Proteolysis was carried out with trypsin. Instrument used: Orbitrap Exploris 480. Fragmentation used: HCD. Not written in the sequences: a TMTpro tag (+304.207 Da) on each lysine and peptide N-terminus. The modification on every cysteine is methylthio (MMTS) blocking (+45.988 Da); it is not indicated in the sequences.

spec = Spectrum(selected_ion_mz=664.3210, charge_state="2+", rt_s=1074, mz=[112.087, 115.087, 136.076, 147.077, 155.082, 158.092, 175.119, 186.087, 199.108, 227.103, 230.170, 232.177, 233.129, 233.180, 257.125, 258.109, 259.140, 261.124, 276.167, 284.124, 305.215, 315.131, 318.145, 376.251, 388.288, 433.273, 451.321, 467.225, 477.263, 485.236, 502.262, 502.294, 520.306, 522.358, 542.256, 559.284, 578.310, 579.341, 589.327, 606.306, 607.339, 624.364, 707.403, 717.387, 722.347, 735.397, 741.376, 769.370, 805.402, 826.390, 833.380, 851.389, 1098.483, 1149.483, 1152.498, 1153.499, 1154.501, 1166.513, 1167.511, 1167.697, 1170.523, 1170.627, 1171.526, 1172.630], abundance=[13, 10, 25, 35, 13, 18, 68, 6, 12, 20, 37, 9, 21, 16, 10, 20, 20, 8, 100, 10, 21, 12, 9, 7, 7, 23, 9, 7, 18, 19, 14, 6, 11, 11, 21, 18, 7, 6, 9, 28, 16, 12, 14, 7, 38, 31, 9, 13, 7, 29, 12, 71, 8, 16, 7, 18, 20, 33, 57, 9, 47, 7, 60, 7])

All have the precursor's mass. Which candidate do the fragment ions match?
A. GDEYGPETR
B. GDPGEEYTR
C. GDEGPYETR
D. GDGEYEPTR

Answer: A

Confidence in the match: firm
Labelled peaks:
276.167  y2
851.389  y7
175.119  y1
722.347  y6
826.390  b5
606.306  b3
136.076  immonium Y
305.215  tag ion
542.256  y5-NH3
227.103  PE internal
259.140  y2-NH3
485.236  y4-NH3
477.263  b2
158.092  y1-NH3
559.284  y5
502.262  y4
155.082  GP internal
112.087  immonium R-NH3
769.370  b4
833.380  y7-H2O
199.108  PE-CO internal
284.124  GPE internal
741.376  a4
318.145  YGP internal
578.310  a3